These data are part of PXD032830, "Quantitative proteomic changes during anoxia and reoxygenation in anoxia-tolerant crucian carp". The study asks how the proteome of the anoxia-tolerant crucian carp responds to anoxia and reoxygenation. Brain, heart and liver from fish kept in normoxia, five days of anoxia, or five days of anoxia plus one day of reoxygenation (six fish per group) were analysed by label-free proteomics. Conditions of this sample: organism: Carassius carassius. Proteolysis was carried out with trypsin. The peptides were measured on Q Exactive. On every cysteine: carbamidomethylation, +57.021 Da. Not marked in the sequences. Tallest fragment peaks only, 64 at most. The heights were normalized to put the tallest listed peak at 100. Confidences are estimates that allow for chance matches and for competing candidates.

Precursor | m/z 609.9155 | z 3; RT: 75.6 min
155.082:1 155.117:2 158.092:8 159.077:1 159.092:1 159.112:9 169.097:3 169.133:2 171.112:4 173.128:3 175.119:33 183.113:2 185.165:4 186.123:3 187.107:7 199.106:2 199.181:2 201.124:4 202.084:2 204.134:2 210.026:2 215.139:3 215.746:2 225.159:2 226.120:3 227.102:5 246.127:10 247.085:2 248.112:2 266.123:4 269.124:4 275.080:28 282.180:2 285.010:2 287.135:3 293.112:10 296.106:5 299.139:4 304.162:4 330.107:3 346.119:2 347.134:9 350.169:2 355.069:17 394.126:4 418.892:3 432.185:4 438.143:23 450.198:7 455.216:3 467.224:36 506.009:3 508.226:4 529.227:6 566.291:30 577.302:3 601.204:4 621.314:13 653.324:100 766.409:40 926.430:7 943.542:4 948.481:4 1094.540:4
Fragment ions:
- 158.092: y1-NH3
- 159.112: internal-SV-CO
- 169.097: internal-SV-H2O
- 173.128: internal-LS-CO
- 175.119: y1
- 183.113: internal-LS-H2O
- 187.107: internal-SV
- 201.124: internal-LS
- 247.085: a2
- 275.080: b2
- 287.135: y2-NH3
- 293.112: internal-YE
- 304.162: y2
- 350.169: internal-SVY
- 394.126: internal-YDD
- 438.143: b3
- 450.198: y3-NH3
- 455.216: y7-NH3++
- 467.224: y3
- 566.291: y4
- 601.204: b4
- 653.324: y5
- 766.409: y6
- 926.430: y7
Match: NCYYDDACLSVYER (prob. 0.99)
Elemental formula: C77H110N20O28S2
Calculated monoisotopic mass: 1826.7240 Da
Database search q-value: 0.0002
Residues whose order the peaks leave open: N1-C2, D5-A7